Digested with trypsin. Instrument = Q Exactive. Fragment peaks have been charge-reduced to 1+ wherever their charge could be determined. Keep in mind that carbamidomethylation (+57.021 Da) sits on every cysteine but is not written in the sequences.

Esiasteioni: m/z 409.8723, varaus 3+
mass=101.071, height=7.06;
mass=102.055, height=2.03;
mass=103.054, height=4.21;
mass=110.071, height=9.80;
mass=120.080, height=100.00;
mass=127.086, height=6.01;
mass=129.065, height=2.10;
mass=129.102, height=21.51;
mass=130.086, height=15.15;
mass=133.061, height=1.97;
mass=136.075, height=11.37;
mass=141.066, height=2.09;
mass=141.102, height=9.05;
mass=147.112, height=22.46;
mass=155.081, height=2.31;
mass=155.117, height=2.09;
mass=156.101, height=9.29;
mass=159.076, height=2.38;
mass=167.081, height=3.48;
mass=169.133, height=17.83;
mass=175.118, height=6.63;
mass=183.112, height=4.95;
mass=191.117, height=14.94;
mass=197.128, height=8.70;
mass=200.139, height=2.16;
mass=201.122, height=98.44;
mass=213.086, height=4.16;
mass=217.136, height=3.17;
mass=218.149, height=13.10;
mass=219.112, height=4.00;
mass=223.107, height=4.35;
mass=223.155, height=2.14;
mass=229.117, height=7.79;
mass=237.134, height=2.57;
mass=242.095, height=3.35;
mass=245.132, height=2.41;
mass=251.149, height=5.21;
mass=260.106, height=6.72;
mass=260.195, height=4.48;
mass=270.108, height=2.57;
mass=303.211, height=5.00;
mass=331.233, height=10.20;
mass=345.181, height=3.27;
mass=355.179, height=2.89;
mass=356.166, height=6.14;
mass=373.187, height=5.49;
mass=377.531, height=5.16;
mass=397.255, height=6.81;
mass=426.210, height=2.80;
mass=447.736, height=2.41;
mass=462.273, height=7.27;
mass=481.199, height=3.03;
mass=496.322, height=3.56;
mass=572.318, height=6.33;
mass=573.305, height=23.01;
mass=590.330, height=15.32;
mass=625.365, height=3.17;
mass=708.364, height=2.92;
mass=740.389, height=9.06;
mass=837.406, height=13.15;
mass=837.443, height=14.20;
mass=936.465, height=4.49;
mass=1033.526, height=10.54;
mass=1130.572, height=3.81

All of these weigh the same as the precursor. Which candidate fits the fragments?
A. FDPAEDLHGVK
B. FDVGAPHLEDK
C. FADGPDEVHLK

FADGPDEVHLK, candidate C. b and y ions matched: 1 for A, 1 for B and 9 for C.

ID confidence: almost certain
Matched peaks:
imm F	120.080
y1	147.112
y1-H2O	129.102
y1-NH3	130.086
a2	191.117
y7	837.443
imm H	110.071
y6	740.389
y3	397.255
y2	260.195
b2	219.112
y4	496.322
y5	625.365
DEVH internal	481.199
DGP internal	270.108
y8 2+	447.736
imm E	102.055